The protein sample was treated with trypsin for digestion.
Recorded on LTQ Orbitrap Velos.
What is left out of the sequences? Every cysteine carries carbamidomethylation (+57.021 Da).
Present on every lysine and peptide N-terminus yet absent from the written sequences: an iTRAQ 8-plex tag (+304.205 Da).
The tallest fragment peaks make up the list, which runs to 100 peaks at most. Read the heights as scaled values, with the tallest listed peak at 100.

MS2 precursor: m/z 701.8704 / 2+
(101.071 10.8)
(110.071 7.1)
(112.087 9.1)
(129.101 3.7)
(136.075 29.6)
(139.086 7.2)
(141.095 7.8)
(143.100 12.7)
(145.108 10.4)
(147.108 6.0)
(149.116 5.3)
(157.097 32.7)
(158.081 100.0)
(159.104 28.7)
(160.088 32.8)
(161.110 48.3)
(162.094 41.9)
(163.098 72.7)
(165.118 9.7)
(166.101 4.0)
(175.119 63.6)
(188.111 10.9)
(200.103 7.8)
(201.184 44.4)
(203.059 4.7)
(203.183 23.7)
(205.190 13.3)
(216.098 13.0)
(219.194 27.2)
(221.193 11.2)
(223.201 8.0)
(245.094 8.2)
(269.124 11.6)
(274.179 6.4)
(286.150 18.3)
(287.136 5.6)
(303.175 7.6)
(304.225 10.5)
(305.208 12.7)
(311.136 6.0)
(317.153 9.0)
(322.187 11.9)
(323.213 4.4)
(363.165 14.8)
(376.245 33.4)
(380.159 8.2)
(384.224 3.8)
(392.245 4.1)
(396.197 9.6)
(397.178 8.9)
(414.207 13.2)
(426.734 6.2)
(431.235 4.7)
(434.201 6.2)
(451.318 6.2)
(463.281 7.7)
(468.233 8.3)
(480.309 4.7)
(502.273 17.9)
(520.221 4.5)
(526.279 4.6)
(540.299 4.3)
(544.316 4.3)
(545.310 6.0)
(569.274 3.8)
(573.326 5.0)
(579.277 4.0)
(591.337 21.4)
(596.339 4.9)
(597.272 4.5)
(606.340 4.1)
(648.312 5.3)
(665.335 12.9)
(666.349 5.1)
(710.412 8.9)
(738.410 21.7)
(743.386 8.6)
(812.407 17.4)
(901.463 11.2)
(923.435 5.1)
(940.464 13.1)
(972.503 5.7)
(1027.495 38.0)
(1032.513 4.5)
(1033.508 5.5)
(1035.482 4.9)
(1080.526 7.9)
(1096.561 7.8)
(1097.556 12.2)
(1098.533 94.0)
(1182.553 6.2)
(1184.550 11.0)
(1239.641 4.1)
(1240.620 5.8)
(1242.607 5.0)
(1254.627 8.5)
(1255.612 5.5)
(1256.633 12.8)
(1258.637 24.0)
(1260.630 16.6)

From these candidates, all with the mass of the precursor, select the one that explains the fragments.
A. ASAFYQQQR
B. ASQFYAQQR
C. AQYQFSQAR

Result: B, ASQFYAQQR.

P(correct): 0.99
Peak labels: y1 = 175.12, y2 = 303.18, y3 = 431.24, y4 = 502.27, y5 = 665.34, y6 = 812.41, y7 = 940.46, y8 = 1027.50, b1 = 376.25, b2 = 463.28, b3 = 591.34, b4 = 738.41, b5 = 901.46, b6 = 972.50, y2-NH3 = 286.15, y3-NH3 = 414.21, y5-NH3 = 648.31, y7-NH3 = 923.44, b3-H2O = 573.33, a4 = 710.41, internal SQF = 363.17, imm. Q = 101.07, imm. R-NH3 = 112.09, imm. Y = 136.08